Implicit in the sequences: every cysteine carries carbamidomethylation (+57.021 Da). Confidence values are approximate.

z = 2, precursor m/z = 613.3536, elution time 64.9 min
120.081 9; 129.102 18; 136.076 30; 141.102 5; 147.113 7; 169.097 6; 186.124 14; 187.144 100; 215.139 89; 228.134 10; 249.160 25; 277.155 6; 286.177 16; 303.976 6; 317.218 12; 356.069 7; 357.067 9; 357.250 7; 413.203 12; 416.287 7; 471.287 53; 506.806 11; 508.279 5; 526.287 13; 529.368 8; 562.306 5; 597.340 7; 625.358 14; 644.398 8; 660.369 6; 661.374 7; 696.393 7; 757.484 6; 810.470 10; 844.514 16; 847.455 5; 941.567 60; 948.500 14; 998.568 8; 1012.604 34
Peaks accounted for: 147.11 is y1+, 357.25 is y3+, 471.29 is y4+, 998.57 is y8+, 228.13 is b2+, 129.10 is y1-H2O+, 948.50 is b8-H2O+
Assignment: VQLIDWNPLK
Certainty: very likely, 90%
Could also be: none close
PTMs: none
Precursor mass error: +4.9 ppm
Explained intensity: 17%
Backbone bonds with an ion: 4 of 9
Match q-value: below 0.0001
Protein: Intron Large complex component GCFC2 (GCFC2, P16383)
Organism: Homo sapiens

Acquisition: Sample organism: Homo sapiens. Sample details: strain: RD cell line; EV-A71 strain H; material: cells; medium: DMEM with 2% FBS; treatment: EV-A71 infection + vehicle (PBS); dose: MOI 0.01; time: 24 h. The peptides result from digestion with trypsin. Data were collected with HCD fragmentation on Q Exactive HF.